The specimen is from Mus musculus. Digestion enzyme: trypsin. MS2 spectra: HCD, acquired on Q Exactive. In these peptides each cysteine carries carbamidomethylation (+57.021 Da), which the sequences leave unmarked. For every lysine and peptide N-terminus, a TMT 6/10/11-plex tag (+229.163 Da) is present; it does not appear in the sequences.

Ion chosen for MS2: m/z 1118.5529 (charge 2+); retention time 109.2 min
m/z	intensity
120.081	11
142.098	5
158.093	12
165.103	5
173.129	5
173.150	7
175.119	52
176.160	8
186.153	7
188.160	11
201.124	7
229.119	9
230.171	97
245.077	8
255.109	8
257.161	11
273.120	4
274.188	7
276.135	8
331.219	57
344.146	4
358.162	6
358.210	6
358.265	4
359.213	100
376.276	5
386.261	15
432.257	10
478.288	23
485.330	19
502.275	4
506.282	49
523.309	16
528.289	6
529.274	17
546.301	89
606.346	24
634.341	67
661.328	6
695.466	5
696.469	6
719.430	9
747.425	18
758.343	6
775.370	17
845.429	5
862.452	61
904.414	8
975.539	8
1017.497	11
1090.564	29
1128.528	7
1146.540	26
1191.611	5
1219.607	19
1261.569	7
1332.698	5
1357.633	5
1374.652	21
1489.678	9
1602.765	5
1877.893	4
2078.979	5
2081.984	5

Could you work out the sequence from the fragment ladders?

The precursor at m/z 1118.5529 with charge 2+ has a neutral mass of 2235.091 Da.

y series, C-terminal end first, starting from the mass of water plus a proton (19.018):
y1 175.119: +156.101 = R
y2 274.188: +99.069 = V
y4 432.257: +158.069 = a gap (could be A + S, or G + T, in either order)
y5 546.301: +114.044 = N
y6 661.328: +115.027 = D
y7 775.370: +114.042 = N
y8 904.414: +129.044 = E
y9 1017.497: +113.083 = L/I
y10 1146.540: +129.043 = E
y11 1261.569: +115.029 = D
y12 1374.652: +113.083 = L/I
y13 1489.678: +115.026 = D
y14 1602.765: +113.087 = L/I
y16 1877.893: +275.128 = a gap (could be F + Q, in either order)
From: last y ion; to: whole peptide (MH+); difference: 358.21 = E with the terminal +229.16

b ladder, starting at 1.007 for a proton, read from the N-terminus:
b1 359.213: +358.206 = E with the terminal +229.16
b2 506.282: +147.069 = F
b3 634.341: +128.059 = Q
b4 747.425: +113.084 = L/I
b5 862.452: +115.027 = D
b6 975.539: +113.087 = L/I
b7 1090.564: +115.025 = D
b8 1219.607: +129.043 = E
b9 1332.698: +113.091 = L/I

Sequence with mass gaps: EFQLDLDELENDN<158.069>VR. Any L could be I.

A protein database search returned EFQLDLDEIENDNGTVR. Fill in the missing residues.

GT accounts for the 158.069 gap (calc. 158.069).
Calculated mass 2235.086 Da; observed 2235.091 Da.

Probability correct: 0.99
Peak annotations:
120.081	F immonium
158.093	y_1-NH3
173.129	TV-CO internal
175.119	y_1
201.124	TV internal
229.119	LD internal
230.171	whole tag
245.077	DE internal
255.109	NGT-H2O internal
257.161	y_2-NH3
273.120	NGT internal
274.188	y_2
276.135	FQ internal
331.219	a_1
344.146	DLD internal
358.162	LDE internal
358.210	y_3-NH3
359.213	b_1
432.257	y_4
478.288	a_2
506.282	b_2
528.289	y_5-H2O
529.274	y_5-NH3
546.301	y_5
606.346	a_3
634.341	b_3
661.328	y_6
719.430	a_4
747.425	b_4
758.343	y_7-NH3
775.370	y_7
845.429	b_5-NH3
862.452	b_5
904.414	y_8
975.539	b_6
1017.497	y_9
1090.564	b_7
1128.528	y_10-H2O
1146.540	y_10
1191.611	a_8
1219.607	b_8
1261.569	y_11
1332.698	b_9
1357.633	y_12-NH3
1374.652	y_12
1489.678	y_13
1602.765	y_14
1877.893	y_16